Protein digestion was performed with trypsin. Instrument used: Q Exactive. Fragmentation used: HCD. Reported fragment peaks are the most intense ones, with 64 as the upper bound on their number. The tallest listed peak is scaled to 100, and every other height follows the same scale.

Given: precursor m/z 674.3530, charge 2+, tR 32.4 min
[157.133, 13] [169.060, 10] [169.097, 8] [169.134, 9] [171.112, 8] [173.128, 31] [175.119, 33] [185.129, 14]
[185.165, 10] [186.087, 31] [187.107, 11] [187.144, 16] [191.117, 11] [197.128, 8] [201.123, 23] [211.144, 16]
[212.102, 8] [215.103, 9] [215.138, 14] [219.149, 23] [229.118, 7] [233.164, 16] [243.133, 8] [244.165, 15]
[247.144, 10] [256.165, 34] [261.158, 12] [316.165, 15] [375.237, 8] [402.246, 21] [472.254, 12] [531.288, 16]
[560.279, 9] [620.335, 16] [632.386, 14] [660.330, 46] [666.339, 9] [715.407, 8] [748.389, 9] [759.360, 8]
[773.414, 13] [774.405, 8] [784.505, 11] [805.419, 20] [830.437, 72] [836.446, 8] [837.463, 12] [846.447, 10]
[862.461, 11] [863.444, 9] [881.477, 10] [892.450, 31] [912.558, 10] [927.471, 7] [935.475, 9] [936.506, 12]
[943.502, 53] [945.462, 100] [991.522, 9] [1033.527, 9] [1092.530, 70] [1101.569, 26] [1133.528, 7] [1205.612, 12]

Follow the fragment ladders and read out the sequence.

The precursor m/z of 674.3530 at charge 2+ translates to a neutral mass of 1346.691 Da.

y series, C-terminal end first, starting from the mass of water plus a proton (19.018):
y1 175.119: +156.101 = R
y? 402.246: +227.127 = perhaps A + R, or L/I + N, or Q + V (order unknown)
y? 531.288: +129.042 = E
y? 660.330: +129.042 = E
y? 773.414: +113.084 = L/I
y? 830.437: +57.023 = G
y? 945.462: +115.025 = D
y? 1092.530: +147.068 = F
y? 1205.612: +113.082 = L/I
Last y ion to MH+: 142.09 = maybe A + A

Sequence with mass gaps: <gap 142.09>LFDGLEE<gap 227.127>R. L is written for L/I.

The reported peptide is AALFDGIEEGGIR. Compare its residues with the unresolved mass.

The gap of 142.09 is AA, calculated 142.074.
The gap of 227.127 is GGI, calculated 227.127.
Whole peptide: calculated 1346.683 Da, measured 1346.691.

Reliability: 0.90
Fragment annotation:
m/z 945.462: y_9
m/z 830.437: y_8
m/z 1092.530: y_10
m/z 660.330: y_6
m/z 256.165: b_3
m/z 175.119: y_1
m/z 402.246: y_4
m/z 531.288: y_5
m/z 773.414: y_7
m/z 1205.612: y_11